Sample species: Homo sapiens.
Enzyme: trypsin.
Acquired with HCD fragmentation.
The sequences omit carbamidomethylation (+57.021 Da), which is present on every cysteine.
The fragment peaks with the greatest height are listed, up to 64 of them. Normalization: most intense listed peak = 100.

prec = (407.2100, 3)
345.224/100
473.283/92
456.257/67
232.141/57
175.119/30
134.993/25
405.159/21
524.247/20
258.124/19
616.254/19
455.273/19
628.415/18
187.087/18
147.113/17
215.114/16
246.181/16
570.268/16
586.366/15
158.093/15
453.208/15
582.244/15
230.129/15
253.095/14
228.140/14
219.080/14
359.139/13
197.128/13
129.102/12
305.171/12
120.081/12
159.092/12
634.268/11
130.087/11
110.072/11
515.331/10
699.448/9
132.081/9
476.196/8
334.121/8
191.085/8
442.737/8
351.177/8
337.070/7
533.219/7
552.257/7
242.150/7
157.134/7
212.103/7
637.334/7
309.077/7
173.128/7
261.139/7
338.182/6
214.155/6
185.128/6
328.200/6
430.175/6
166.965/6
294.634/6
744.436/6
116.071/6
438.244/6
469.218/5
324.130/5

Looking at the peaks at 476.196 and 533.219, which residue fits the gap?
Gap 57.023: glycine (G), residue mass 57.021.

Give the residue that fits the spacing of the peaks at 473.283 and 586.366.
The separation is 113.083, consistent with leucine or isoleucine (L/I) at residue mass 113.084.

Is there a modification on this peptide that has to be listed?
Yes, it bears oxidation on M3.

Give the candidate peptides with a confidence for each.
AWM(+15.99)AGTLQLGR (prob. 0.90)

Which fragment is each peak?
175.119 y1 +R; 232.141 y2 +G; 345.224 y3 +L; 473.283 y4 +Q; 586.366 y5 +L; 744.436 y7 +GT; 258.124 b2 +AW; 405.159 b3 +M(+15.99); 476.196 b4 +A; 533.219 b5 +G; 634.268 b6 +T; 158.093 y1-NH3; 215.114 y2-NH3; 328.200 y3-NH3; 455.273 y4-H2O; 456.257 y4-NH3; 469.218 b5-CH4SO; 570.268 b6-CH4SO; 616.254 b6-H2O; 230.129 a2; 191.085 M(+15.99)A-CO internal; 214.155 LQ-CO internal; 219.080 M(+15.99)A internal; 242.150 LQ internal; 334.121 WM(+15.99) internal; 159.092 imm. W

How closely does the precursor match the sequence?
The error is -8.0 ppm, given a calculated m/z of 407.2133.

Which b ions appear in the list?
b2, b3, b4, b5 and b6.

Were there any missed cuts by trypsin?
No missed sites.

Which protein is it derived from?
Hyaluronidase-1 (HYAL1, Q12794), residues 181 to 191.